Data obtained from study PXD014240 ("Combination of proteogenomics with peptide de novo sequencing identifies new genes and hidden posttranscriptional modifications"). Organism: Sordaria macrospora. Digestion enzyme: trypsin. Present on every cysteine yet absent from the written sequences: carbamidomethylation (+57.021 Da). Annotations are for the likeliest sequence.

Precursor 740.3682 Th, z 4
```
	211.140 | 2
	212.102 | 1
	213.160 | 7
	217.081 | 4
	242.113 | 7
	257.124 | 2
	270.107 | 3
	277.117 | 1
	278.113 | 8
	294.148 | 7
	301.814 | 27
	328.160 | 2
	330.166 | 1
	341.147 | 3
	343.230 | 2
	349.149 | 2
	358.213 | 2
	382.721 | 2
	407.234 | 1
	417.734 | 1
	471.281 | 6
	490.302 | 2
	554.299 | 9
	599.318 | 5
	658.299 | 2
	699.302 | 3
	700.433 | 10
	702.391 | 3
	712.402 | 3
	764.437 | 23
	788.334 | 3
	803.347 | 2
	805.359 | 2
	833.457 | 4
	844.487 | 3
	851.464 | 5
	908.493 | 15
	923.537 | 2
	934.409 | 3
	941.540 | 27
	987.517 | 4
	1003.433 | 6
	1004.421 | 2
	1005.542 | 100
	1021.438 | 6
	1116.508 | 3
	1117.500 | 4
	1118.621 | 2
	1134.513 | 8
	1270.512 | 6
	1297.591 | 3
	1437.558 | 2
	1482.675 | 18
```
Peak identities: 294.148 [y2] | 407.234 [y3] | 554.299 [y4] | 764.437 [y6] | 382.721 [y6 2+] | 851.464 [y7] | 908.493 [y8] | 1005.542 [y9] | 1118.621 [y10] | 213.160 [b2] | 658.299 [b6] | 805.359 [b7] | 934.409 [b8] | 1021.438 [b9] | 1134.513 [b10] | 1297.591 [b11] | 1482.675 [b13] | 277.117 [y2-NH3] | 343.230 [y3-CH4SO] | 490.302 [y4-CH4SO] | 700.433 [y6-CH4SO] | 833.457 [y7-H2O] | 844.487 [y8-CH4SO] | 941.540 [y9-CH4SO] | 987.517 [y9-H2O] | 788.334 [b7-NH3] | 1003.433 [b9-H2O] | 1004.421 [b9-NH3] | 1116.508 [b10-H2O] | 1117.500 [b10-NH3] | 217.081 [internal SE] | 242.113 [internal PGS] | 257.124 [internal NAA] | 278.113 [internal YN] | 328.160 [internal NAAA] | 330.166 [internal LSE] | 349.149 [internal YNA] | 358.213 [internal PIF] | 599.318 [internal PGSPIF]
Top hit: VLSEDNFESLYNAAASEIPGSPIFIM[Oxidation]K
Probability: 99%
Other candidates: none found
Formula: C133H204N30O44S
Calculated monoisotopic mass: 2957.4368 Da
Matched intensity: 83%
Bonds covered: 16 of 26
Protein: Biotin carboxylase (SMACR_09567, A0A8S8ZG96)
Residues: 257-283
Taxon: Sordaria macrospora
Residues the ladder does not order: V1-L2, S3-N6, N12-A13, A14-E17, P22-I23, M26-K27